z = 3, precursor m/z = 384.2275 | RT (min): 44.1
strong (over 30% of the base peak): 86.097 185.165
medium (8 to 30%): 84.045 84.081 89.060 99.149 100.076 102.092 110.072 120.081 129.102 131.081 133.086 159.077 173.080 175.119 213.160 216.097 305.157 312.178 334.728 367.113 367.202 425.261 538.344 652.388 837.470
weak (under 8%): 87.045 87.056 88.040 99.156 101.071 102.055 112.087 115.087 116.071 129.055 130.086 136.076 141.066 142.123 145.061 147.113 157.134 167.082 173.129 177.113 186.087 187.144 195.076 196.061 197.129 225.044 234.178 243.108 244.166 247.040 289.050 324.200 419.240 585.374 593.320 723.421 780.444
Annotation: 175.119 -> y1+ +R | 312.178 -> y2+ +H | 425.261 -> y3+ +L | 538.344 -> y4+ +I | 652.388 -> y5+ +N | 723.421 -> y6+ +A | 780.444 -> y7+ +G | 837.470 -> y8+ +G | 419.240 -> y8++ | 213.160 -> b2+ +VL | 185.165 -> a2+ | 131.081 -> TG-CO internal | 141.066 -> TG-H2O internal | 159.077 -> TG internal | 186.087 -> AN internal | 216.097 -> TGG internal | 243.108 -> GAN internal | 86.097 -> L/I immonium | 87.056 -> N immonium | 110.072 -> H immonium | 112.087 -> R-NH3 immonium
First choice: VLTGGANILHR [99%]
Modified residues: none
Molecular formula: C50H87N17O14
Monoisotopic mass: 1149.6618 Da
Precursor error: -1.0 ppm
Matched intensity: 51%
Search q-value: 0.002
Precursor neutral mass: 1149.661 Da
Specificity: one end was not made by the enzyme
Stretches of unproven order: V1-L2

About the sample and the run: enzyme=trypsin. The fragmentation method was HCD.